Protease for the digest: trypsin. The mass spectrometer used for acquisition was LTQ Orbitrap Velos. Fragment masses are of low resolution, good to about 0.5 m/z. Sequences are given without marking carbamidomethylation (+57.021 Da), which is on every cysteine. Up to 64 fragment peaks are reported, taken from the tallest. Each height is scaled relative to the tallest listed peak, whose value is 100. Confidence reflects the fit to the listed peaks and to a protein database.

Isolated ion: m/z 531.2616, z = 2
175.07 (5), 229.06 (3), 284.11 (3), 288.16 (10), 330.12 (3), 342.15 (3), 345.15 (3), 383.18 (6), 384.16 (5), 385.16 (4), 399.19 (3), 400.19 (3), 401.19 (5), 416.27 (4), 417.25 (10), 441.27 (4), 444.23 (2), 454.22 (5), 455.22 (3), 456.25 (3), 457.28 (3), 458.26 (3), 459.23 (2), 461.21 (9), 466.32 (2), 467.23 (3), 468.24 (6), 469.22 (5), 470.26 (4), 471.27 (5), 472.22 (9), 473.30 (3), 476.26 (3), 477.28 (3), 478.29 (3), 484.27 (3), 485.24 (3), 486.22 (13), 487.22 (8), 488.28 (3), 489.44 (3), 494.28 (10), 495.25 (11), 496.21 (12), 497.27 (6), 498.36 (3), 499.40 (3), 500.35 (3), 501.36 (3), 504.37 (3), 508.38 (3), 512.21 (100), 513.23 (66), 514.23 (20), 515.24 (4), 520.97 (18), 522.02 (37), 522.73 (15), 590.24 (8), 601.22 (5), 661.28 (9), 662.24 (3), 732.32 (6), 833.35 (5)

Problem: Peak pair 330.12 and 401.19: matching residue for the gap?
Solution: The step is 71.07; alanine (A) has residue mass 71.04 and matches it.

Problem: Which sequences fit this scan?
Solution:
1. DLTAAEGQTR (99%)

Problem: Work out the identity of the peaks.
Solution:
175.07 → y1
229.06 → b2
330.12 → b3
383.18 → b4-H2O
401.19 → b4
417.25 → y8^2
454.22 → b5-H2O
461.21 → y4
472.22 → b5
473.30 → b5 isotope
522.02 → precursor-H2O^2
590.24 → y5
601.22 → b6
661.28 → y6
662.24 → y6 isotope
732.32 → y7
833.35 → y8

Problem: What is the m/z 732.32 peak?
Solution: The m/z 732.32 peak is y7, meaning the last 7 residues (AAEGQTR), charge 1+.

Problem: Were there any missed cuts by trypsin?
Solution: Missed cleavages: none.

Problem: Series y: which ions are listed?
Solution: y1, y4, y5, y6, y7 and y8.

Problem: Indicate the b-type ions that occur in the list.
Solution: b2, b3, b4, b5 and b6.